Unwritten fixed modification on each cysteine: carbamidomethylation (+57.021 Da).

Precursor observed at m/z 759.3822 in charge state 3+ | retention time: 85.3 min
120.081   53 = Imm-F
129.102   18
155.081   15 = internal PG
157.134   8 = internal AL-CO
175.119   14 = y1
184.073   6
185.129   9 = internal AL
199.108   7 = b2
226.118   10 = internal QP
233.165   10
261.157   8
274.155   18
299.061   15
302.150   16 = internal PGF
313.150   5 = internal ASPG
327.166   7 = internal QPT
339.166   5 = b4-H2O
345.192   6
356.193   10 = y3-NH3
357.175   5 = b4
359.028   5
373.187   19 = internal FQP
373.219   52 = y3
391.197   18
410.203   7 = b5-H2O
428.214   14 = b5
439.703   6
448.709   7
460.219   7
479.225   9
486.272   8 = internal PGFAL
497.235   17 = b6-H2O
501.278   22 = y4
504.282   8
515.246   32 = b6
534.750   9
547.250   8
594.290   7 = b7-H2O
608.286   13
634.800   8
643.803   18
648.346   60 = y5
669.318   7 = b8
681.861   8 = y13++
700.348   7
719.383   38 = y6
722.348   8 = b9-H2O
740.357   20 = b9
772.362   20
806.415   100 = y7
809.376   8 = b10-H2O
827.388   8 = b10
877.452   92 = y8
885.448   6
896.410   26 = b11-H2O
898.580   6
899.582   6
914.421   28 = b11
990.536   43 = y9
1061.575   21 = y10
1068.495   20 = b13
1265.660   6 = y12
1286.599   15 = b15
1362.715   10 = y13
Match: TPSAASPGASSPGFALASAFQPTR [0.95]
PTMs: none | Chemical formula: C100H154N28O33 | Monoisotopic mass: 2275.1233 Da | Precursor error: +0.6 ppm | Matched intensity: 78% | Cleavages seen: 19 of 23 | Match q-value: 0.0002 | Source protein: Sterile alpha motif, type 2 (A0A0F7SWL7) | Location: 752-775 | Taxon: Phaffia rhodozyma | Order not shown by the fragments: T1-P2, S3-A4, P7-G8, P22-T23

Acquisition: The sample derives from Phaffia rhodozyma. The sample: strain: CBS 6938; material: cells; time: 12 h culture; extract: K-ε-GG ubiquitin remnant peptide enrichment. The digesting enzyme was trypsin. Data were collected with HCD fragmentation on Q Exactive HF-X.